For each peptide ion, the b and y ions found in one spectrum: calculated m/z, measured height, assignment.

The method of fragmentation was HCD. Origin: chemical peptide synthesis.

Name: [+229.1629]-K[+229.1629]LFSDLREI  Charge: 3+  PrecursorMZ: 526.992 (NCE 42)
132.102 3 y1+
294.218 12 b1++
350.760 8 b2++
417.246 35 y3+
424.294 7 b3++
467.810 8 b4++
525.323 100 b5++
530.330 60 y4+
581.865 9 b6++
587.428 2 b1+
645.357 1 y5+
732.389 5 y6+
879.457 5 y7+
992.541 4 y8+
1049.640 1 b5+

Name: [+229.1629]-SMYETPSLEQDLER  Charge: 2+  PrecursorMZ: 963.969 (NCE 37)
175.119 81 y1+
304.162 8 y2+
317.202 74 b1+
417.246 100 y3+
448.243 58 b2+
532.273 10 y4+
611.306 40 b3+
660.331 30 y5+
740.349 84 b4+
789.374 9 y6+
841.396 66 b5+
902.458 7 y7+
989.490 7 y8+
1025.481 21 b7+
1086.543 58 y9+
1138.565 9 b8+
1187.590 24 y10+
1267.608 9 b9+
1316.633 15 y11+
1395.666 3 b10+
1479.696 18 y12+
1510.693 8 b11+
1610.737 8 y13+
1752.820 6 b13+

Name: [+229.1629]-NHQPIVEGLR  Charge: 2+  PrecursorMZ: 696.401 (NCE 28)
175.119 39 y1+
344.213 51 b1+
345.224 74 y3+
410.237 10 b5++
459.772 9 b6++
474.267 6 y4+
481.272 44 b2+
524.293 10 b7++
524.799 14 y9++
552.804 23 b8++
573.336 4 y5+
609.331 100 b3+
686.420 5 y6+
706.383 4 b4+
783.472 93 y7+
819.467 12 b5+
911.531 28 y8+
918.536 12 b6+
1047.578 29 b7+
1048.590 48 y9+
1104.600 4 b8+
1217.684 15 b9+

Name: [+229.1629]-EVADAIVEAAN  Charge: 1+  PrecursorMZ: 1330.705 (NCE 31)
359.213 21 b1+
458.281 24 b2+
529.318 20 b3+
644.345 93 b4+
715.382 99 b5+
828.466 100 b6+
927.535 58 b7+
1056.578 52 b8+
1127.615 26 b9+
1198.652 10 b10+

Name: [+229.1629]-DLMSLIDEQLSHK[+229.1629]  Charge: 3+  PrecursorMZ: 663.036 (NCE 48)
257.171 33 y2++
300.687 11 y3++
345.197 50 b1+
376.276 100 y1+
458.281 49 b2+
513.335 35 y2+
589.322 52 b3+
600.367 36 y3+
676.354 88 b4+
713.451 7 y4+
789.438 36 b5+
902.522 6 b6+
1017.549 15 b7+
1146.591 2 b8+

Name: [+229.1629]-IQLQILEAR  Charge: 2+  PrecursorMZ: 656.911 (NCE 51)
175.119 69 y1+
246.156 65 y2+
343.254 56 b1+
365.216 1 y6++
375.199 4 y3+
471.313 100 b2+
488.283 5 y4+
584.397 35 b3+
712.456 32 b4+
729.425 1 y6+
825.540 2 b5+
842.509 1 y7+
970.568 1 y8+

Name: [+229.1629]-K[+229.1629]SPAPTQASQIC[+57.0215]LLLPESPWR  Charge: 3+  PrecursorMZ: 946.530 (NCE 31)
175.119 4 y1+
337.734 1 b2++
386.193 1 y6++
421.779 13 b4++
458.251 6 y3+
470.305 2 b5++
520.829 8 b6++
545.283 16 y4+
584.858 27 b7++
587.428 4 b1+
620.377 31 b8++
663.893 27 b9++
674.326 2 y5+
674.460 4 b2+
727.922 68 b10++
771.378 100 y6+
784.464 55 b11++
842.550 16 b4+
864.479 53 b12++
884.462 40 y7+
921.021 49 b13++
977.563 61 b14++
997.547 29 y8+
1034.105 34 b15++
1040.651 5 b6+
1110.631 17 y9+
1168.709 5 b7+
1239.746 7 b8+
1270.661 51 y10+
1326.778 4 b9+
1332.235 2 b20++
1383.745 21 y11+
1454.837 4 b10+
1511.804 7 y12+
1567.921 3 b11+
1598.836 9 y13+
1669.873 5 y14+
1996.032 1 y17+